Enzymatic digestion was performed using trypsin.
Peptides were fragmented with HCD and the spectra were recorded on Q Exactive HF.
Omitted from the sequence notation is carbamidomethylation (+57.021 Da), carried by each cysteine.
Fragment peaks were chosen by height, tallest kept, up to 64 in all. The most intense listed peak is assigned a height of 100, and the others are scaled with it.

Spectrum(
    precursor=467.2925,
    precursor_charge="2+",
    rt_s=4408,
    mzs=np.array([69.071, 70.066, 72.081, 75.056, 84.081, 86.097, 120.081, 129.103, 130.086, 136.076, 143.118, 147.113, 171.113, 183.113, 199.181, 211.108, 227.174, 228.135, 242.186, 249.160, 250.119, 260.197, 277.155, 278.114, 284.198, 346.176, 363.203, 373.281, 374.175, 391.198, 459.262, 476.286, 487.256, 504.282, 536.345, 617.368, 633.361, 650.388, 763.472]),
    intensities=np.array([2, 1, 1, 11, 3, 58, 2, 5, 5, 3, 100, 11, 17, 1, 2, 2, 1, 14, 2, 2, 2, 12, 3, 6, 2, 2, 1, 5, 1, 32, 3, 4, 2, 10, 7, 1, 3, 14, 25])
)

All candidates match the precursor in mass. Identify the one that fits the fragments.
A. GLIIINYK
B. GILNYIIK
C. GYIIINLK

B; GILNYIIK. b and y ions with a match: 5 for A, 8 for B and 2 for C.

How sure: 99%
Peak annotations: 143.118 = a(2) | 86.097 = immonium L/I | 391.198 = int(LNY) | 763.472 = y(6) | 171.113 = b(2) | 650.388 = y(5) | 228.135 = int(LN) | 260.197 = y(2) | 147.113 = y(1) | 504.282 = int(ILNY) | 536.345 = y(4) | 278.114 = int(NY) | 373.281 = y(3) | 130.086 = y(1)-17 | 129.103 = y(1)-18 | 136.076 = immonium Y | 84.081 = immonium K-17 | 277.155 = int(YI) | 633.361 = y(5)-17 | 250.119 = int(NY-28) | 249.160 = int(YI-28) | 199.181 = int(IL-28) | 242.186 = y(2)-18 | 284.198 = b(3) | 227.174 = int(IL)